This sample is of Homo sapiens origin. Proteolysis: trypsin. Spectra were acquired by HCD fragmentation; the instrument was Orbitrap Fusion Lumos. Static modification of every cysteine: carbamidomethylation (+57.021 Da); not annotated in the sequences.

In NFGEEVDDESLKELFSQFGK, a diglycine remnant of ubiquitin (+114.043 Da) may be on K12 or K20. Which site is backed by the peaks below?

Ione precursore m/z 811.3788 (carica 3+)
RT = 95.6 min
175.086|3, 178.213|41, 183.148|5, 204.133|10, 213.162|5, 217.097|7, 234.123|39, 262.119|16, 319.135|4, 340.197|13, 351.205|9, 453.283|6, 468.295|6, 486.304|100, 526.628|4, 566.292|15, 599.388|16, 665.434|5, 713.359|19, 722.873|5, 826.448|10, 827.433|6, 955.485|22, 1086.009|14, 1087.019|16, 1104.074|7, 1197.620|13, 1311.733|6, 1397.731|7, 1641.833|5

Position of the modification: K12. Written out: NFGEEVDDESLK[+114.0429]ELFSQFGK. What is seen for y5 at 566.292, y6 at 713.359 and y8 at 955.485 fits K12 and does not fit K20.

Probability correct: 0.99
Fragment assignments: y2 +GK 204.133; y3 +F 351.205; y5 +SQ 566.292; y6 +F 713.359; y7 +L 826.448; y8 +E 955.485; y9 +K[+114.0429] 1197.620; y11 +SL 1397.731; y13 +DE 1641.833; y18^2 1086.009; b2 +NF 262.119; b3 +G 319.135; a2 234.123